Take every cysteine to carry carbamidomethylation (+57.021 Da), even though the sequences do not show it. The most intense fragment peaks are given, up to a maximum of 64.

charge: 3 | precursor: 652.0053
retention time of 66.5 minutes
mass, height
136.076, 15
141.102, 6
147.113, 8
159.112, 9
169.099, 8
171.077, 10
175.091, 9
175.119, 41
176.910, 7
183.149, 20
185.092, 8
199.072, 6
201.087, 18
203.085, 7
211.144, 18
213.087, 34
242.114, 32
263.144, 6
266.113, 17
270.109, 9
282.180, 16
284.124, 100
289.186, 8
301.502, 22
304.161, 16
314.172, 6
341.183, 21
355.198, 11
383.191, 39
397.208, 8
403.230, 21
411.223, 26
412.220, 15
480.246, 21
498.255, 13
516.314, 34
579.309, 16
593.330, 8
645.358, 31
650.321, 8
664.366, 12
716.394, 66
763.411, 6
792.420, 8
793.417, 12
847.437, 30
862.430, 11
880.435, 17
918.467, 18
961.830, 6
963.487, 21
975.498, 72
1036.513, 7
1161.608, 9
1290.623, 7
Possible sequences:
1. DPAVPLAESVGAMAELVER: 99%
Elemental formula: C84H140N22O29S | Precursor mass error: +3.2 ppm | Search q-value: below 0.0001 | From protein: Aldo/keto reductase (OGH68_10775, A0ABY6I4U2) | Residues: 132-150 | Protein's organism: Streptomyces peucetius
Matched peaks:
| m/z | ion |
|---|---|
| 141.102 | PA-CO internal |
| 169.099 | PA internal |
| 175.091 | AM-CO internal |
| 175.119 | y1 |
| 183.149 | PL-CO internal |
| 185.092 | a2 |
| 201.087 | AE internal |
| 203.085 | AM internal |
| 211.144 | PL internal |
| 213.087 | b2 |
| 266.113 | b3-H2O |
| 282.180 | PLA internal |
| 284.124 | b3 |
| 304.161 | y2 |
| 314.172 | y5-H2O++ |
| 355.198 | a4 |
| 383.191 | b4 |
| 403.230 | y3 |
| 411.223 | PLAE internal |
| 480.246 | b5 |
| 498.255 | PLAES internal |
| 516.314 | y4 |
| 593.330 | b6 |
| 645.358 | y5 |
| 664.366 | b7 |
| 716.394 | y6 |
| 793.417 | b8 |
| 847.437 | y7 |
| 862.430 | b9-H2O |
| 880.435 | b9 |
| 918.467 | y8 |
| 975.498 | y9 |
| 1036.513 | b11 |
| 1161.608 | y11 |
| 1290.623 | y12 |

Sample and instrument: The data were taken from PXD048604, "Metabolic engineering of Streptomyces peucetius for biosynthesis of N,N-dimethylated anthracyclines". This one is from Streptomyces peucetius subsp. caesius. Peptides were produced with trypsin as the protease. Measured on Q Exactive HF (HCD).